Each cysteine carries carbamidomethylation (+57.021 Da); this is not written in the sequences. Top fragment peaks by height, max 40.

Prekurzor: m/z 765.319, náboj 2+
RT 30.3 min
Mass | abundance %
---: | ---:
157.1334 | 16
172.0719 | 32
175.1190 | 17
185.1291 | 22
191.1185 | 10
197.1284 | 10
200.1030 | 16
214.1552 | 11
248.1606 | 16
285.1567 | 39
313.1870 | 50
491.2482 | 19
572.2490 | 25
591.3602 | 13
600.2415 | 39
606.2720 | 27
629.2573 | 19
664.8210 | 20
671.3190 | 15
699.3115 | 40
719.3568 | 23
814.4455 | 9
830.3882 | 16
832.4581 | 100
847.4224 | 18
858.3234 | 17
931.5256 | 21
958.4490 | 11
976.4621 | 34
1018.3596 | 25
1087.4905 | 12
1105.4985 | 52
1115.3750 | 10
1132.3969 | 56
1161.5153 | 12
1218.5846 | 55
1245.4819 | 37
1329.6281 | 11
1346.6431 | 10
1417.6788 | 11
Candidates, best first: {"NGLLNCNDCYMR": "secure"}
Modifications: only the fixed ones
Share of listed intensity explained: 25%
Cleavages seen: 7 of 11
From protein: LIM and calponin homology domains-containing protein 1 (LIMCH1, Q9UPQ0)
Protein positions: 1062-1073
Organism: Homo sapiens
Order taken from the database: N1-G2, N7-D8, C9-M11
Peak labels:
1132.3969	y8
285.1567	b3
1245.4819	y9
172.0719	b2
1018.3596	y7
629.2573	y4
175.1190	y1
858.3234	y6
1115.3750	y8-NH3

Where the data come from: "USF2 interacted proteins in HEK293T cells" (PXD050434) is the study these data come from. The biological material was derived from Homo sapiens. GFP-USF2 overexpressed in HEK293T; GFP-Trap magnetic bead pull-down; eluates purified and analysed by LC-MS/MS on an Orbitrap Exploris 240. Sample details: strain: HEK293T; material: cells; genotype: overexpression of GFP-USF2; treatment: GFP-Trap pull-down (bait GFP-USF2); extract: GFP-Trap eluate. The protein sample was treated with trypsin for digestion. Run on Orbitrap Exploris 240, fragmented with HCD.